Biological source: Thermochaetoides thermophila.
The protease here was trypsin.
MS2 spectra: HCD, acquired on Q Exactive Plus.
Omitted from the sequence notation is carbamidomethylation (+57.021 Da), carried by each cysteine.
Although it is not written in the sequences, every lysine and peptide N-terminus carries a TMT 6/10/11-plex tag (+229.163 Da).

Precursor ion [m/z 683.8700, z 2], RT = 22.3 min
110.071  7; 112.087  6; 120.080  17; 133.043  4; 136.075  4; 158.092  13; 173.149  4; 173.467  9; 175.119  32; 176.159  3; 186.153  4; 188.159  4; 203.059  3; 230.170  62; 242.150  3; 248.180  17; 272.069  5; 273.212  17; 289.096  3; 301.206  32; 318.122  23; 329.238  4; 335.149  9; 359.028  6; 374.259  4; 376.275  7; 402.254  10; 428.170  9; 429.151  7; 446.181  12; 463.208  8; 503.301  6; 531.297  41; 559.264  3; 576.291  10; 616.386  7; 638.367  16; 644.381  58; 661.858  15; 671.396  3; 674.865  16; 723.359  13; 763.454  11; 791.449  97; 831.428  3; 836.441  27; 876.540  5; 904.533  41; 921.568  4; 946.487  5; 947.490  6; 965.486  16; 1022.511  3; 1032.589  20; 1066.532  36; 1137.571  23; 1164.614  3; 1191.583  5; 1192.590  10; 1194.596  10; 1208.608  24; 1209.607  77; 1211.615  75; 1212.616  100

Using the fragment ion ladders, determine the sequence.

The precursor, m/z 683.8700 with charge state 2+, has neutral mass 1365.725 Da.

y series, C-terminal residue first, counted from water plus a proton (19.018):
y1 175.119: +156.101 = R
y2 335.149: +160.030 = C(+57.02)
y3 463.208: +128.059 = Q
y4 576.291: +113.083 = L/I
y5 723.359: +147.068 = F
y6 836.441: +113.082 = L/I
y7 965.486: +129.045 = E
y8 1066.532: +101.046 = T
Taking the last y ion from MH+ leaves 300.20 = A with the terminal +229.16

The b ladder begins at 1.007 (a proton) and is read from the N-terminus:
b1 301.206: +300.199 = A with the terminal +229.16
b2 402.254: +101.048 = T
b3 531.297: +129.043 = E
b4 644.381: +113.084 = L/I
b5 791.449: +147.068 = F
b6 904.533: +113.084 = L/I
b7 1032.589: +128.056 = Q
From the end of the b ladder to the whole peptide (MH+, less water): 316.13 = possibly C(+57.02) + R (order not shown)

The peptide ATELFIQCR is the match, with a theoretical mass of 1365.728 Da. Caveat: nothing in these steps tells L from I.

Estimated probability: 0.99
Assignments: 791.45 is b5, 230.17 is cleaved tag, 644.38 is b4, 904.53 is b6, 531.30 is b3, 1066.53 is y8, 175.12 is y1, 301.21 is b1, 836.44 is y6, 318.12 is y2-NH3, 1032.59 is b7, 273.21 is a1, 120.08 is Imm-F, 965.49 is y7, 674.87 is parent-H2O(2+), 158.09 is y1-NH3, 723.36 is y5, 446.18 is y3-NH3, 763.45 is a5, 402.25 is b2, 576.29 is y4, 335.15 is y2, 463.21 is y3, 616.39 is a4, 503.30 is a3, 112.09 is Imm-R-NH3, 876.54 is a6, 133.04 is Imm-C(cam), 374.26 is a2, 242.15 is internal IQ, 559.26 is y4-NH3, 289.10 is internal QC